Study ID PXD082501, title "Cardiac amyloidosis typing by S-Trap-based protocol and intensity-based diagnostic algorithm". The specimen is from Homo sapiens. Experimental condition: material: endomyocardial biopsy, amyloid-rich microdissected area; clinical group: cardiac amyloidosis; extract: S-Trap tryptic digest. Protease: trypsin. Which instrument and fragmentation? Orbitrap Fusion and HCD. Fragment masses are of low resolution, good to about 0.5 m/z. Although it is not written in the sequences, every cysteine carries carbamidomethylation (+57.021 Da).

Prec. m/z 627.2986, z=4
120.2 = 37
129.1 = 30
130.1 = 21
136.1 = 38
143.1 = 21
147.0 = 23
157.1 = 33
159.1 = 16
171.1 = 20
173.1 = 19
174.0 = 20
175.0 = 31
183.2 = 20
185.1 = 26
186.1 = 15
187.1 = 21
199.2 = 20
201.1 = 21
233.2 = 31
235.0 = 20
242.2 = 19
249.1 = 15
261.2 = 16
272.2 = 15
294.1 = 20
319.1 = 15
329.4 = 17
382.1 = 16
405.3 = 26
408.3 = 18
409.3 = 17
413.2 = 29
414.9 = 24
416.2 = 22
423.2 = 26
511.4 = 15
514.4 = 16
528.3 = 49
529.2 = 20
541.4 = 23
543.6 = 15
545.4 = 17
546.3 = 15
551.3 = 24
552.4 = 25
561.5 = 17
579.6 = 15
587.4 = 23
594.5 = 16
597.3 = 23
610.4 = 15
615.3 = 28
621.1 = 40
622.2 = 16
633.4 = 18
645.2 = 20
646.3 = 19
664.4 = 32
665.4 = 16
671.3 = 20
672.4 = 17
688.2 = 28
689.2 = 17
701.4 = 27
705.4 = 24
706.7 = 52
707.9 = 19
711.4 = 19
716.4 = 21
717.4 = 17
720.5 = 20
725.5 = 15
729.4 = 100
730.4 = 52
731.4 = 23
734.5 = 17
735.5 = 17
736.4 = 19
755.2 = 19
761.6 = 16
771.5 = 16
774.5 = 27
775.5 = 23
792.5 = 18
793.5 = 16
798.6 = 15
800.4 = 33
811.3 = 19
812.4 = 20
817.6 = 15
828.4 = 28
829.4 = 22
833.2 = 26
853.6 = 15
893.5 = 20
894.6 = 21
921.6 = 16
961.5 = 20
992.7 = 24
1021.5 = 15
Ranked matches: {"RAGGAN(deam)SNVFSM(ox)FEQTQIQEFK": 0.95}
PTMs: deamidation on N6 and oxidation on M12; Intensity explained: 28%; Bond coverage: 13 of 21; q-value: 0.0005; Protein match: Myosin regulatory light chain 2, ventricular/cardiac muscle isoform (MYL2, P10916); Position in protein: 9-30; Species: Homo sapiens
Fragment matches:
120.2 → Imm-F
129.1 → a1 or y1-H2O
143.1 → b3++
294.1 → y2
413.2 → b5
414.9 → b9++
423.2 → y3
528.3 → b6
529.2 → b6 M+1
551.3 → y4
597.3 → b7-H2O
615.3 → b7
664.4 → y5
665.4 → y5 M+1
729.4 → b8
730.4 → b8 M+1
792.5 → y6
800.4 → a9
828.4 → b9
893.5 → y7
1021.5 → y8